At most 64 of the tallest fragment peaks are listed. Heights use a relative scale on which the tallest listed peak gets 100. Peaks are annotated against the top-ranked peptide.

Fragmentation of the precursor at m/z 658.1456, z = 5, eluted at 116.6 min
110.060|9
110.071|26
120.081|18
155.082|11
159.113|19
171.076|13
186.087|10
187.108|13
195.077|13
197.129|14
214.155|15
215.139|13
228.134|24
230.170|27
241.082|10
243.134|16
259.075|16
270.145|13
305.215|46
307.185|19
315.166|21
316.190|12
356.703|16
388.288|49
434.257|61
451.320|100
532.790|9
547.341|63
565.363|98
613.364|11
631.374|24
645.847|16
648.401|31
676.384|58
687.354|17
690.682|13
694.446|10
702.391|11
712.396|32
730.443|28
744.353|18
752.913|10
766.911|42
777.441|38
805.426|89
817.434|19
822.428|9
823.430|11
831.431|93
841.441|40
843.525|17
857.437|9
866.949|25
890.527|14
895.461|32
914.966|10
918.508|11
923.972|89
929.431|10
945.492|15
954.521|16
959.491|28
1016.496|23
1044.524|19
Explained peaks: 159.113 -> int(SV-CO) | 186.087 -> int(AGG) | 187.108 -> int(SV) | 215.139 -> int(LE-CO) | 228.134 -> int(VQ) | 243.134 -> int(LE) | 305.215 -> tag ion | 315.166 -> int(SVQ) | 356.703 -> y3²⁺ | 434.257 -> b1 | 451.320 -> y1 | 532.790 -> y6-H2O²⁺ | 547.341 -> b2 | 565.363 -> y2 | 645.847 -> b8²⁺ | 648.401 -> y3-CH4SO | 676.384 -> b3 | 702.391 -> b9²⁺ | 712.396 -> y3 | 766.911 -> b10²⁺ | 777.441 -> y4-CH4SO | 805.426 -> b4 | 822.428 -> b11-H2O²⁺ | 823.430 -> y4-H2O | 831.431 -> b11²⁺ | 841.441 -> y4 | 866.949 -> b12²⁺ | 890.527 -> y5-CH4SO | 895.461 -> b13²⁺ | 914.966 -> b14-H2O²⁺ | 918.508 -> b5 | 923.972 -> b14²⁺ | 954.521 -> y5 | 959.491 -> b15²⁺ | 1044.524 -> b17-H2O²⁺
Peptide call: [TMTpro]-ELEEISERLEEAGGATSVQIEM[Oxidation]NK[TMTpro]
Estimated confidence: almost certain
Mods: a TMTpro tag on the N-terminus, oxidation on M22 and a TMTpro tag on K24
Elemental formula: C126[13C]14H234N32[15N]4O51S
Monoisotopic mass: 3285.6895 Da
Share of listed intensity explained: 71%
Backbone bonds with an ion: 18 of 23
Measured neutral mass: 3285.692 Da

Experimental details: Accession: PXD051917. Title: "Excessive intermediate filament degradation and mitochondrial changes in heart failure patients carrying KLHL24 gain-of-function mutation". Organism: Homo sapiens. Proteins were proteolysed with trypsin. Fragmentation was carried out by HCD, with Orbitrap Exploris 480 as the instrument.